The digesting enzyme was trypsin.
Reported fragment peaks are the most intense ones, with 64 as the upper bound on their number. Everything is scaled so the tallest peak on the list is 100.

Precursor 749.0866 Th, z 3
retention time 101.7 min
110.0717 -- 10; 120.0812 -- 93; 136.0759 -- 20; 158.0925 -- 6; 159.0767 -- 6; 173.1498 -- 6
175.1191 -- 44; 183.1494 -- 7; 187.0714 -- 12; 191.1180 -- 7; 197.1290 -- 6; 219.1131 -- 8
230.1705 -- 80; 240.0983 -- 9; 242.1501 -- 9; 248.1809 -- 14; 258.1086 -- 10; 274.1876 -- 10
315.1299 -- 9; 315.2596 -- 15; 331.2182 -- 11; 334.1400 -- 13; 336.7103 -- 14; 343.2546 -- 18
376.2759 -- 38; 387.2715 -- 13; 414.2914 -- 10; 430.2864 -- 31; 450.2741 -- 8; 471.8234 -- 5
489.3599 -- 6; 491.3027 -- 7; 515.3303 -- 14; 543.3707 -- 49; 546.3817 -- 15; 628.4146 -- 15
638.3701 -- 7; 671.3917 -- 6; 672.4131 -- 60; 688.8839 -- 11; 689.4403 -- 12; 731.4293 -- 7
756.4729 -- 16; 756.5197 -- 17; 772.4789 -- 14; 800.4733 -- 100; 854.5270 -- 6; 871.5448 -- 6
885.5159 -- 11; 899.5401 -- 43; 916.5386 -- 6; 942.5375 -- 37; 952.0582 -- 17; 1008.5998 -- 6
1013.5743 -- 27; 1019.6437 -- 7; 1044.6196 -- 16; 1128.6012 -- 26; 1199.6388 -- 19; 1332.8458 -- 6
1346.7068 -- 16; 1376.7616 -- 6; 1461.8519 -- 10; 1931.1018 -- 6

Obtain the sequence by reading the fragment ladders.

The precursor ion (m/z 749.0866, charge 3+) has a neutral mass of 2244.238 Da.

y series, C-terminal end first, starting from the mass of water plus a proton (19.018):
y1 175.1191: +156.1013 = R
y2 274.1876: +99.0685 = V
y3 387.2715: +113.0839 = L/I
y4 515.3303: +128.0588 = Q
y5 628.4146: +113.0843 = L/I
y6 756.4729: +128.0583 = Q
y7 885.5159: +129.0430 = E
y8 942.5375: +57.0216 = G
y9 1013.5743: +71.0368 = A
y10 1128.6012: +115.0269 = D
y11 1199.6388: +71.0376 = A
y12 1346.7068: +147.0680 = F
From the final y ion to the full peptide (MH+): 898.54 = an unread stretch

Stepping through the b ions from the N-terminus, beginning from a proton (1.007):
b1 331.2182: +330.2109 = T with the terminal +229.16
b2 430.2864: +99.0682 = V
b3 543.3707: +113.0843 = L/I
b4 672.4131: +129.0424 = E
b5 800.4733: +128.0602 = Q
b6 899.5401: +99.0668 = V

The matched sequence, (+229.16)-TVLEQVFADAGEQLQLVR, has a theoretical mass of 2244.232 Da. The steps do not tell L from I, so the letters chosen there are not shown by the ladders.

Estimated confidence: 99%
What each peak is: 120.08 = imm. F, 158.09 = y1-NH3+, 159.08 = internal AD-CO, 175.12 = y1+, 187.07 = internal AD, 191.12 = internal FA-CO, 219.11 = internal FA, 230.17 = tag ion, 240.10 = internal EQ-H2O, 242.15 = internal QL, 258.11 = internal EQ, 274.19 = y2+, 315.13 = internal GEQ, 331.22 = b1+, 334.14 = internal FAD, 387.27 = y3+, 430.29 = b2+, 515.33 = y4+, 543.37 = b3+, 628.41 = y5+, 672.41 = b4+, 756.47 = y6+, 772.48 = a5+, 800.47 = b5+, 871.54 = a6+, 885.52 = y7+, 899.54 = b6+, 942.54 = y8+, 1013.57 = y9+, 1128.60 = y10+, 1199.64 = y11+, 1346.71 = y12+